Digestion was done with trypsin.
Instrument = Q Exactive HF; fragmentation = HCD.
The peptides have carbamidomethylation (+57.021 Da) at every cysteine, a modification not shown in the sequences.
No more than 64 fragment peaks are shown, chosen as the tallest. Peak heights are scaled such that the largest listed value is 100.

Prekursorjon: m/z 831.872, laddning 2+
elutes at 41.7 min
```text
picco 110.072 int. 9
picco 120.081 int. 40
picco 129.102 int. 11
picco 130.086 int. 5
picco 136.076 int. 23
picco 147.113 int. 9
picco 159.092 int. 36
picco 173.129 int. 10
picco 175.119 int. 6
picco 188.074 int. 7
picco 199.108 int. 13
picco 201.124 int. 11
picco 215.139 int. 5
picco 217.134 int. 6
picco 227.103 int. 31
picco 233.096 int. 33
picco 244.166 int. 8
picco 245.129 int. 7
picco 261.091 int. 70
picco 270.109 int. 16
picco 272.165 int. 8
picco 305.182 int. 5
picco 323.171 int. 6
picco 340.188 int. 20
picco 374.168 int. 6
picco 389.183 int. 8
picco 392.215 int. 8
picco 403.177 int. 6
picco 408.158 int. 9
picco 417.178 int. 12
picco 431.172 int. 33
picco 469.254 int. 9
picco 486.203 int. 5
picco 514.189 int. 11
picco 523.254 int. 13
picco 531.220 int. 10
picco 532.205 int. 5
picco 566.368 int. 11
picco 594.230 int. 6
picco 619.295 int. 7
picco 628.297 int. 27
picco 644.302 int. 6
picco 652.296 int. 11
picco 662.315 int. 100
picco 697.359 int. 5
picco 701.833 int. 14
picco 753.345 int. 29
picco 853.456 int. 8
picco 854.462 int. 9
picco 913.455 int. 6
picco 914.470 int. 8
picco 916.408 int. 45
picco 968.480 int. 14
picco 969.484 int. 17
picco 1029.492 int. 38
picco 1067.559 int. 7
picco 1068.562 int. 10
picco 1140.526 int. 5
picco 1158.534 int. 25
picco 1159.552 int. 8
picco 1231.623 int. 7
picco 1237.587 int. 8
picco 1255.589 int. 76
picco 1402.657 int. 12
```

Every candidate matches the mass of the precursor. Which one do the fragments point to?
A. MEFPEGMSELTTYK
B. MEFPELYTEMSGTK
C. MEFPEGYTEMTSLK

The peptide is MEFPELYTEMSGTK (B).

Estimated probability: 99%
Fragment ions:
  120.081 Imm-F
  129.102 y1-H2O
  130.086 y1-NH3
  136.076 Imm-Y
  147.113 y1
  199.108 internal PE-CO
  217.134 internal FP-CO
  227.103 internal PE
  233.096 a2
  245.129 internal FP
  261.091 b2
  305.182 y3
  340.188 internal PEL
  374.168 internal EFP
  392.215 y4
  408.158 b3
  523.254 y5
  619.295 y11-H2O^2
  628.297 y11^2
  652.296 y6
  701.833 y12^2
  753.345 y7
  916.408 y8
  1029.492 y9
  1140.526 y10-H2O
  1158.534 y10
  1237.587 y11-H2O
  1255.589 y11
  1402.657 y12